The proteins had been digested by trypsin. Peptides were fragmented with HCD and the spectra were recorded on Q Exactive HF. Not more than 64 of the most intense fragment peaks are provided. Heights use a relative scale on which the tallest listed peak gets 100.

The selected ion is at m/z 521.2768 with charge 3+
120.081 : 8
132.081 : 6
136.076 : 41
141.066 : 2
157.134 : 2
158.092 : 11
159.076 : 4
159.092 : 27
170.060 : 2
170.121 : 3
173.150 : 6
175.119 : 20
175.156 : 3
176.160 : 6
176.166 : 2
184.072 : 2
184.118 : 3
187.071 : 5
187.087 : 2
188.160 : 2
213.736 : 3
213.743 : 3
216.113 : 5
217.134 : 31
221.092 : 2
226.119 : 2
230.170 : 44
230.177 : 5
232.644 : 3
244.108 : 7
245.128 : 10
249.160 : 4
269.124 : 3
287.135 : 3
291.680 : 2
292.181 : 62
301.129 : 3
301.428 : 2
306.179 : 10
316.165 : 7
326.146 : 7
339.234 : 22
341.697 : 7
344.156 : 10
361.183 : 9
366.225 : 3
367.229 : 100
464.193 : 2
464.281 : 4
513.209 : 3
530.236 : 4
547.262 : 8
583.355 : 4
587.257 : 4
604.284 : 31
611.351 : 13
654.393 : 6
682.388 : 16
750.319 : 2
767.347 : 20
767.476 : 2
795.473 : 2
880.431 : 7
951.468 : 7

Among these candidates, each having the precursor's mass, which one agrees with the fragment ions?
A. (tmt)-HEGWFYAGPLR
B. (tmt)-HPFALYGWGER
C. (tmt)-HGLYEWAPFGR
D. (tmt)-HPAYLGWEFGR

B fits best. Matched b and y ions per candidate: 3 for A, 16 for B, 3 for C and 5 for D.

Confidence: high, 99%
Annotation: 175.119 (y_1) | 361.183 (y_3) | 547.262 (y_4) | 604.284 (y_5) | 767.347 (y_6) | 880.431 (y_7) | 951.468 (y_8) | 367.229 (b_1) | 184.118 (b_1^2) | 464.281 (b_2) | 232.644 (b_2^2) | 611.351 (b_3) | 306.179 (b_3^2) | 682.388 (b_4) | 341.697 (b_4^2) | 795.473 (b_5) | 158.092 (y_1-NH3) | 287.135 (y_2-NH3) | 344.156 (y_3-NH3) | 530.236 (y_4-NH3) | 587.257 (y_5-NH3) | 750.319 (y_6-NH3) | 339.234 (a_1) | 583.355 (a_3) | 654.393 (a_4) | 767.476 (a_5) | 159.076 (int(GE-CO)) | 187.071 (int(GE)) | 216.113 (int(GW-CO)) | 217.134 (int(PF-CO)) | 221.092 (int(YG)) | 244.108 (int(GW)) | 245.128 (int(PF)) | 301.129 (int(GWG)) | 316.165 (int(PFA)) | 464.193 (int(YGWG)) | 120.081 (F immonium) | 136.076 (Y immonium) | 159.092 (W immonium) | 230.170 (tag ion)